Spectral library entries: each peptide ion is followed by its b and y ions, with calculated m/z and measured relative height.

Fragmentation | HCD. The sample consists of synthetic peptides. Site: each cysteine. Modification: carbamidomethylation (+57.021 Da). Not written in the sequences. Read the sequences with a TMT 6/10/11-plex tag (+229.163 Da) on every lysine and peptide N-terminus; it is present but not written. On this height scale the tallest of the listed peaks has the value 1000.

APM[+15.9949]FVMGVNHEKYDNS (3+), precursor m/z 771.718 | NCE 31
301.207: 1000 <b1>
545.295: 428 <b3>
561.275: 857 <y7++>
618.296: 857 <y8++>
665.336: 428 <b10++>
667.831: 143 <y9++>
692.364: 714 <b4>
696.341: 571 <y10++>
729.857: 571 <b11++>
761.862: 286 <y11++>
791.432: 571 <b5>
855.441: 714 <y5>
922.473: 286 <b6>
979.494: 428 <b7>
984.484: 857 <y6>
1006.974: 286 <y15++>
1047.531: 143 <b14++>
1121.542: 428 <y7>
1192.606: 286 <b9>
1235.585: 428 <y8>
1391.675: 143 <y10>

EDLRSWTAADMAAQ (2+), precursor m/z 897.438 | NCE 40
147.076: 250 <y1>
218.114: 100 <y2>
359.213: 60 <b1>
474.240: 290 <b2>
559.296: 50 <b7++>
587.324: 40 <b3>
594.814: 60 <b8++>
630.333: 70 <b9++>
687.846: 1000 <b10++>
743.425: 20 <b4>
753.366: 120 <b11++>
788.885: 50 <b12++>
830.457: 20 <b5>
1259.658: 20 <b9>
1320.636: 40 <y12>
1374.685: 100 <b10>

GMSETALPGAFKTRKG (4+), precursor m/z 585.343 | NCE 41
287.192: 20 <b1>
418.232: 80 <b2>
433.297: 30 <y2>
473.966: 390 <y9+++>
505.264: 110 <b3>
511.661: 40 <y10+++>
535.340: 10 <y11+++>
569.022: 10 <y12+++>
597.890: 20 <y6++>
634.307: 270 <b4>
661.919: 120 <y8++>
690.446: 20 <y4>
710.445: 1000 <y9++>
735.354: 330 <b5>
766.987: 60 <y10++>
802.506: 30 <y11++>
806.392: 350 <b6>
853.030: 20 <y12++>
919.476: 40 <b7>

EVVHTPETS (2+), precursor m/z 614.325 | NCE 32
106.050: 10 <y1>
207.098: 80 <y2>
336.140: 40 <y3>
347.708: 260 <b4++>
359.213: 70 <b1>
398.232: 450 <b5++>
433.193: 960 <y4>
446.758: 50 <b6++>
458.281: 200 <b2>
511.279: 550 <b7++>
534.241: 190 <y5>
557.350: 500 <b3>
561.803: 230 <b8++>
671.299: 30 <y6>
694.409: 610 <b4>
795.456: 1000 <b5>